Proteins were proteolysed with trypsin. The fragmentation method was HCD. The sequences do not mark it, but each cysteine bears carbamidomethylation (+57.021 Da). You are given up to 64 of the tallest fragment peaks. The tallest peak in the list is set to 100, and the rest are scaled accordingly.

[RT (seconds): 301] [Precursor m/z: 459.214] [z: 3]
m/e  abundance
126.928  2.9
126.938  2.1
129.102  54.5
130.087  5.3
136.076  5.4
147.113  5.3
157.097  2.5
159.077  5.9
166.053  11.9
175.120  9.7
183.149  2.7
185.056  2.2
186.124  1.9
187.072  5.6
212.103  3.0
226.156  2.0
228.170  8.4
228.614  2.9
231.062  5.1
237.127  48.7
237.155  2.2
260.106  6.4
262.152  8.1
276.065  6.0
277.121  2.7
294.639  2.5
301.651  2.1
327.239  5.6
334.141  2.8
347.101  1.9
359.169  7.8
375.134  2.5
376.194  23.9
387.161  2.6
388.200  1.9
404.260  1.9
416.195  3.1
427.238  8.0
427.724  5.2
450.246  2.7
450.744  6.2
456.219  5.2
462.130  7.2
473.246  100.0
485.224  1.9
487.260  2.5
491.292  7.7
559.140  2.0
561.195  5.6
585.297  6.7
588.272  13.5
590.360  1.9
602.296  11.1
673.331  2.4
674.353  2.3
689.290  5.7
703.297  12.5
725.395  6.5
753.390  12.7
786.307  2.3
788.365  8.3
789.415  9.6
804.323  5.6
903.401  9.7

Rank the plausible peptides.
  VKVCDADDPNSR	very strong

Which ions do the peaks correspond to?
y4 = 473.246, y4++ = 237.127, y3 = 376.194, y5 = 588.272, y6 = 703.297, b5 = 602.296, y1 = 175.120, b8 = 903.401, b2 = 228.170, b7 = 788.365, y2 = 262.152, y3-NH3 = 359.169, internal CDAD = 462.130, internal VC = 260.106, internal CD = 276.065, internal DA-CO = 159.077, b3 = 327.239, internal DA = 187.072, y4-NH3 = 456.219, internal DD = 231.062, internal PN = 212.103, y4-NH3++ = 228.614, internal VCD = 375.134, y5++ = 294.639, b6 = 673.331, b5++ = 301.651, internal CDA = 347.101, internal KVC = 388.200

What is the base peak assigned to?
The annotation at m/z 473.246 is y4, which stands for the last 4 residues (PNSR), charge 1+.

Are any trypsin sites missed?
Missed sites: 1, after K2.

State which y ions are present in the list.
y1, y2, y3, y4, y5 and y6.

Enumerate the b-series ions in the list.
b2, b3, b5, b6, b7 and b8.